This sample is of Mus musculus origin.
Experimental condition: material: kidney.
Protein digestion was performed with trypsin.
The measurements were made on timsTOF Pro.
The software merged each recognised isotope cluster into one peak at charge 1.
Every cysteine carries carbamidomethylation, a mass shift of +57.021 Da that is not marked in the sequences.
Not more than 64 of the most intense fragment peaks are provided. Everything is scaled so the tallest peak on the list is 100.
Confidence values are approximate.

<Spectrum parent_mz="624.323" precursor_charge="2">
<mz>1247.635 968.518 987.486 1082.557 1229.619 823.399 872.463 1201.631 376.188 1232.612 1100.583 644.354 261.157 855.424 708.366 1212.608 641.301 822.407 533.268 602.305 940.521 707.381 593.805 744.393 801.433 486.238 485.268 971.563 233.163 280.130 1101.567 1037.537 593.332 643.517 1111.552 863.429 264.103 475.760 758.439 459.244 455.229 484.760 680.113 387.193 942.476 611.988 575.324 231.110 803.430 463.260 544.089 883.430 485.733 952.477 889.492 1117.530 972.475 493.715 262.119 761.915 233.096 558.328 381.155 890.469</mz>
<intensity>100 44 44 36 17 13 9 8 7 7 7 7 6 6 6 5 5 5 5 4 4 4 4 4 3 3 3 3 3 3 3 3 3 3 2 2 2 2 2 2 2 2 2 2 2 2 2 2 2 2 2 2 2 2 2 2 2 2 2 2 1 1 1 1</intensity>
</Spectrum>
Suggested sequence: FLDAGHK[hydroxyisobutyryl]LNF - high
Mods: hydroxyisobutyrylation on K7; Intensity explained: 67%; Bond coverage: 9 of 9; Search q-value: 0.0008; Protein match: Protein disulfide-isomerase A3 (Pdia3, P27773); Species: Mus musculus; Cleavage: one end was not made by the enzyme; Order taken from the database: none
Identified fragments: 1247.635 [precursor+], 968.518 [b8+], 987.486 [y8+], 1082.557 [b9+], 872.463 [y7+], 376.188 [b3+], 1100.583 [y9+], 261.157 [b2+], 855.424 [b7+], 641.301 [b6+], 533.268 [b9-NH3++], 940.521 [a8+], 744.393 [y5+], 801.433 [y6+], 486.238 [b5-H2O+], 233.163 [a2+], 280.130 [y2+], 475.760 [b8-H2O++], 484.760 [b8++], 485.733 [y8-NH3++], 262.119 [y2-H2O+]